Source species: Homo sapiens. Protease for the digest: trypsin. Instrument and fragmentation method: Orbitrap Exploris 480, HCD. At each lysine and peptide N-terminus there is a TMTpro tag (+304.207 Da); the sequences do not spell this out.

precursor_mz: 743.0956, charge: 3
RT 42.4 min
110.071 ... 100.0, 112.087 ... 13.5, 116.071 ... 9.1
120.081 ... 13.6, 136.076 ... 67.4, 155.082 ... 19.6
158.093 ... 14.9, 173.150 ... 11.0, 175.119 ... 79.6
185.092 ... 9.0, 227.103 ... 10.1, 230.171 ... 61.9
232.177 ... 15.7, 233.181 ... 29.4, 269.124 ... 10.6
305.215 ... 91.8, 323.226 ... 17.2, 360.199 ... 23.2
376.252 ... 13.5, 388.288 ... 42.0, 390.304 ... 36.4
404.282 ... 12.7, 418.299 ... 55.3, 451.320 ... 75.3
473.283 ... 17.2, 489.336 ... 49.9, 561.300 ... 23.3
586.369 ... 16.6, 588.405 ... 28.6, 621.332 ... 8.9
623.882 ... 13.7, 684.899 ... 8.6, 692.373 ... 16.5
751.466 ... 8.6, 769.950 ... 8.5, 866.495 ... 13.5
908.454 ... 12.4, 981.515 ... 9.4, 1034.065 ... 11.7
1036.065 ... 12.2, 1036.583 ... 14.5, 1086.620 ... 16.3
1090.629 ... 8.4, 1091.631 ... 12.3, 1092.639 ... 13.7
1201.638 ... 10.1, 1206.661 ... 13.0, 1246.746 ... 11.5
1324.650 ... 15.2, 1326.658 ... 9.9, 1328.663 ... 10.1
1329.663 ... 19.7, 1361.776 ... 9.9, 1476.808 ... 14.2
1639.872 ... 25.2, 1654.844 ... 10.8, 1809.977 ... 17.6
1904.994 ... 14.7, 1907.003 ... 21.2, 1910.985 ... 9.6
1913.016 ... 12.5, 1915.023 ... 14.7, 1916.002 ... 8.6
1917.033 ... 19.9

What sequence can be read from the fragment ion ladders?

With m/z 743.0956 and charge 3+, the precursor has a neutral mass of 2226.265 Da.

With water plus a proton (19.018) as the starting point, the y ladder from the C-terminus reads:
y1 175.119: +156.101 = R
y3 360.199: +185.080 = a gap that may be A + N, or G + Q (this step gives no order)
y4 473.283: +113.084 = L/I
y5 586.369: +113.086 = L/I
y 1246.746: +660.377 = a gap, not read here
y 1361.776: +115.030 = D
y 1476.808: +115.032 = D
y 1639.872: +163.064 = Y
y 1809.977: +170.105 = a gap that may be A + V, or G + L/I (this step gives no order)
Difference between MH+ and the last y ion: 417.30 = L/I with the terminal +304.21

b series from the N-terminal end, starting value H+ (1.007):
b1 418.299: +417.292 = L/I with the terminal +304.21
b2 489.336: +71.037 = A
b3 588.405: +99.069 = V
b4 751.466: +163.061 = Y
b5 866.495: +115.029 = D
b6 981.515: +115.020 = D

Combined: LAVYDD[gap 660.377]LL[gap 185.080]R. These steps give only the mass of each gap. I and L are not distinguished.

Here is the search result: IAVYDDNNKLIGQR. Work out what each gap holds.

Gap 660.377 -> NNK(+304.21) (660.388)
Gap 185.080 -> GQ (185.080)
Its calculated mass is 2226.262 Da, and the precursor gives 2226.265.

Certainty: 99%
Annotation: immonium R-NH3 at 112.087 | immonium Y at 136.076 | y1-NH3 at 158.093 | y1 at 175.119 | cleaved tag at 305.215 | y3 at 360.199 | a1 at 390.304 | b1 at 418.299 | y4 at 473.283 | b2 at 489.336 | y5 at 586.369 | b3 at 588.405 | y8++ at 623.882 | b4 at 751.466 | b5 at 866.495 | b6 at 981.515 | y8 at 1246.746 | y9 at 1361.776 | y10 at 1476.808 | y11 at 1639.872 | y13 at 1809.977